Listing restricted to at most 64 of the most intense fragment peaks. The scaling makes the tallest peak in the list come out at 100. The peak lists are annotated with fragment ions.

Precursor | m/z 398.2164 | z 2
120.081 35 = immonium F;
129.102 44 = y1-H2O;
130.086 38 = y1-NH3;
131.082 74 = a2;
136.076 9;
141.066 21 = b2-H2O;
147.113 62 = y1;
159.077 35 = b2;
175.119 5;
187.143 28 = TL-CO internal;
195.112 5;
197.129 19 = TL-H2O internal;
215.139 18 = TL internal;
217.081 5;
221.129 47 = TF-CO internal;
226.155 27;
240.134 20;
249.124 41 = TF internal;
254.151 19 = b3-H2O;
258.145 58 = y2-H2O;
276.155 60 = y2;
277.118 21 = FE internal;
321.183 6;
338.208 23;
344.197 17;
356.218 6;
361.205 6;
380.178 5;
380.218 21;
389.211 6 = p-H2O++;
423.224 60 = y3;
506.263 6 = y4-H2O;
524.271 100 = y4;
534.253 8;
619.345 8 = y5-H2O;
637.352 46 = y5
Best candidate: GTLTFEK
Certainty: very high, 99%
Formula: C36H58N8O12
Calculated monoisotopic mass: 794.4174 Da
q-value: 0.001
Observed mass: 794.418 Da
Termini: one end was not made by the enzyme
Order not shown by the fragments: G1-T2

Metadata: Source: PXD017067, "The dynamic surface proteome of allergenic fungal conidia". The digest was prepared with trypsin. Acquired on Q Exactive.